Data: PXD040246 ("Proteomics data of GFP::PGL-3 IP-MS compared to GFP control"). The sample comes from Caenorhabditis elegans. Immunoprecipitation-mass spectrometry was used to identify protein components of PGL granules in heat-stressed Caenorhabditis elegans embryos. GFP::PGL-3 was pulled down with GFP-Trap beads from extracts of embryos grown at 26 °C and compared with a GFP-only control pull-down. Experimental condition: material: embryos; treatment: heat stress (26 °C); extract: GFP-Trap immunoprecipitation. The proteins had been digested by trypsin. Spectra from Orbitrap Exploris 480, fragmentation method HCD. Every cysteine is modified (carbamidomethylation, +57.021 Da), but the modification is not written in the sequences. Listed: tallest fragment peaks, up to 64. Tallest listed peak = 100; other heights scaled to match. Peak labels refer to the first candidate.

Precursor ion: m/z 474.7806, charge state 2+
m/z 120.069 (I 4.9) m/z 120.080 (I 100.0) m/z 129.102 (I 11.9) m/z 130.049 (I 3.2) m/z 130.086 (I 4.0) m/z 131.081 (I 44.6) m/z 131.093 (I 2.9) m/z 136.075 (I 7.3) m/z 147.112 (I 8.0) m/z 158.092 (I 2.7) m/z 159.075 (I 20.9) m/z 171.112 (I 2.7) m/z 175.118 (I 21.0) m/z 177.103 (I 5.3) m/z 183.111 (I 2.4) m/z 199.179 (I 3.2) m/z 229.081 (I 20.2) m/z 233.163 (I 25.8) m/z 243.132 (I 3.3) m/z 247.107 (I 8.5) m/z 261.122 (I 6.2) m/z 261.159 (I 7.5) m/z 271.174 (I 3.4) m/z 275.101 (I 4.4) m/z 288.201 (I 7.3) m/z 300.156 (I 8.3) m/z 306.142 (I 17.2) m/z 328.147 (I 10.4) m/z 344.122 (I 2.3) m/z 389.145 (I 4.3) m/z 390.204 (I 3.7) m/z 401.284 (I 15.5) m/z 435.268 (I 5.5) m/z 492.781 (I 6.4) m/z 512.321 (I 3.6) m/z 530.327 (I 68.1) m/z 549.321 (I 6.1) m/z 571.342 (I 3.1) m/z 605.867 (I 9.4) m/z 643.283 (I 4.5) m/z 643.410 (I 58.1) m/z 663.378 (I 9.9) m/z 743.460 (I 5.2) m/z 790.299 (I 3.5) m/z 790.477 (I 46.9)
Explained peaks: 120.080 -> immonium F, 530.327 -> y4, 643.410 -> y5, 790.477 -> y6, 131.081 -> a2, 233.163 -> int. FI-CO, 175.118 -> y1, 159.075 -> b2, 306.142 -> b3, 401.284 -> y3, 261.159 -> int. FI, 288.201 -> y2, 512.321 -> y4-H2O, 271.174 -> y2-NH3, 243.132 -> int. IE, 158.092 -> y1-NH3
Hits:
1) SAFIELIR (85%)
2) SAFLELIR (10%)
These differ only by I and L, which have the same mass.
Formula: C44H73N11O12; Monoisotopic mass: 947.5440 Da; Matched intensity: 72%; Bonds covered: 6 of 7; Neutral mass: 947.547 Da